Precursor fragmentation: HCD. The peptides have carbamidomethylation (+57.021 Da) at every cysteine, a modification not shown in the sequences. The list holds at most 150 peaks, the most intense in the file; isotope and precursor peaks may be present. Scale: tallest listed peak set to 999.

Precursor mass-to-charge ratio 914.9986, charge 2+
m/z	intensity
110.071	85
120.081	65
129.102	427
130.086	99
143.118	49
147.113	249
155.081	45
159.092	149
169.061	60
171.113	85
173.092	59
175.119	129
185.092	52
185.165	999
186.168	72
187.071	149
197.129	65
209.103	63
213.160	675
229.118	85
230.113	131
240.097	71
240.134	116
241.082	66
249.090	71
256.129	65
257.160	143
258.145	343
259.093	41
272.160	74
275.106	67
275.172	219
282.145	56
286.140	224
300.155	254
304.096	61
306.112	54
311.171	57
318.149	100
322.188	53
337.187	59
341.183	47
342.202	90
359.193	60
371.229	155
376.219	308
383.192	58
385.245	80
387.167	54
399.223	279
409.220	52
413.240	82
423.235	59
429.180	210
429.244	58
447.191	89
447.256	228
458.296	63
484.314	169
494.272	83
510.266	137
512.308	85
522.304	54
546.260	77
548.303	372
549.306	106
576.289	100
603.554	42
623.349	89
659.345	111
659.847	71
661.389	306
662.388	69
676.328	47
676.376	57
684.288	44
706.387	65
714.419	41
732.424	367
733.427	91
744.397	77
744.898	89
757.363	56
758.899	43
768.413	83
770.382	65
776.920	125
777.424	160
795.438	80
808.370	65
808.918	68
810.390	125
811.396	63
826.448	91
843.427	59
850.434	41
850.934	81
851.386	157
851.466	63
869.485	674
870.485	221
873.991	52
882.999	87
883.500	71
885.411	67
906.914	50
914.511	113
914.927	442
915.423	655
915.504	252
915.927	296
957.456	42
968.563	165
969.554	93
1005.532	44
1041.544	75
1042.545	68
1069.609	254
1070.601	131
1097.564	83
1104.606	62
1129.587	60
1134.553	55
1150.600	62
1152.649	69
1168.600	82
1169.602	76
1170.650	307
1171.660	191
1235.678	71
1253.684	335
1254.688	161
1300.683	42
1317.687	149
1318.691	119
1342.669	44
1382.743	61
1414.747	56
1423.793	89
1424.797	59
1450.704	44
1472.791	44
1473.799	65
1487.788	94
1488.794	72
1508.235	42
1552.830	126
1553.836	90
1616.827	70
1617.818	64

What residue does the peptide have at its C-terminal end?
It is lysine (K).

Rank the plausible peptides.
{"IVEGLM(ox)TTVHAITATQK": "very strong"}

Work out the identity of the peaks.
110.071 imm H, 129.102 y1-H2O+, 130.086 y1-NH3+, 143.118 internal-GL-CO, 147.113 y1+, 155.081 internal-TA-H2O, 169.061 internal-EG-H2O, 171.113 internal-GL, 173.092 internal-TA, 185.165 a2+, 186.168 a2+ isotope, 187.071 internal-EG, 209.103 internal-HA, 213.160 b2+, 229.118 internal-VE, 230.113 internal-TQ, 249.090 internal-M(ox)T, 257.160 y2-H2O+, 258.145 y2-NH3+, 275.172 y2+, 282.145 internal-EGL-H2O, 286.140 internal-VEG, 300.155 internal-EGL, 318.149 internal-GLM(ox), 322.188 internal-HAI, 342.202 b3+, 359.193 y3-NH3+, 371.229 a4+, 376.219 y3+, 399.223 b4+, 409.220 internal-TVHA, 423.235 internal-HAIT, 429.244 y4-H2O+, 447.191 internal-EGLM(ox), 447.256 y4+, 484.314 a5+, 512.308 b5+, 548.303 y5+, 549.306 y5+ isotope, 659.345 b6+, 661.389 y6+, 662.388 y6+ isotope, 714.419 y7-H2O+, 732.424 y7+, 733.427 y7+ isotope, 744.397 y14++, 744.898 y14++ isotope, 776.920 y15-CH4SO++, 777.424 y15-CH4SO++ isotope, 808.918 y15++, 843.427 b8-H2O+, 851.466 y8-H2O+, 869.485 y8+, 870.485 y8+ isotope, 882.999 parent-CH4SO++, 883.500 parent-CH4SO++ isotope, 968.563 y9+, 1069.609 y10+, 1097.564 b10+, 1104.606 b11-CH4SO+, 1150.600 b11-H2O+, 1152.649 y11-H2O+, 1168.600 b11+, 1169.602 b11+ isotope, 1170.650 y11+, 1171.660 y11+ isotope, 1253.684 y12-CH4SO+, 1254.688 y12-CH4SO+ isotope, 1317.687 y12+, 1318.691 y12+ isotope, 1382.743 b13+, 1423.793 y14-CH4SO+, 1424.797 y14-CH4SO+ isotope, 1487.788 y14+, 1488.794 y14+ isotope, 1552.830 y15-CH4SO+, 1553.836 y15-CH4SO+ isotope, 1616.827 y15+, 1617.818 y15+ isotope

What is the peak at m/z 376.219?
What appears at m/z 376.219 is y3+, namely the last 3 residues (TQK), charge 1+.

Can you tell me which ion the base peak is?
The peak at m/z 185.165 is assigned to a2+, which represents the first 2 residues (IV), charge 1+, minus CO.

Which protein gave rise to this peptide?
Glyceraldehyde-3-phosphate dehydrogenase (GAPDH, P04406), residues 170 to 186.

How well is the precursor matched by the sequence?
Using the theoretical m/z of 914.9955, one obtains an error of +3.4 ppm.